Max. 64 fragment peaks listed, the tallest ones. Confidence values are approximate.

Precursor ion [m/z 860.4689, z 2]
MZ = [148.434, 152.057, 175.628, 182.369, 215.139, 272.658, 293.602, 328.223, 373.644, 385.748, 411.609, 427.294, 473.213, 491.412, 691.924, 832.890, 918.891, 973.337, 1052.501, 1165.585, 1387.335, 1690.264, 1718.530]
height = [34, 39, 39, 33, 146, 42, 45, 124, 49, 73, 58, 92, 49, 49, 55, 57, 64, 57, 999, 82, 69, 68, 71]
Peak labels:
mz,ion
215.14,b2
328.22,b3
427.29,b4
1052.50,y9
1165.59,y10
Best candidate: TLLVQLPDSNYSTLR [0.90]
Modifications: none
Calculated monoisotopic mass: 1718.9203 Da
Precursor error: +1.7 ppm
Matched intensity: 60%
Bonds covered: 5 of 14
Source protein: GEM-interacting protein (Gmip, Q6PGG2)
Position in protein: 672-686
Organism: Mus musculus
Measured neutral mass: 1718.923 Da
Order not shown by the fragments: T1-L2, P7-R15

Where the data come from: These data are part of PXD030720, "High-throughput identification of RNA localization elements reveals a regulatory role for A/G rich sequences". Sample: Mus musculus. Cleavage enzyme: trypsin. MS/MS acquired on Q Exactive HF. Multiply charged fragments may be listed at their singly charged m/z, since the data were charge-deconvoluted.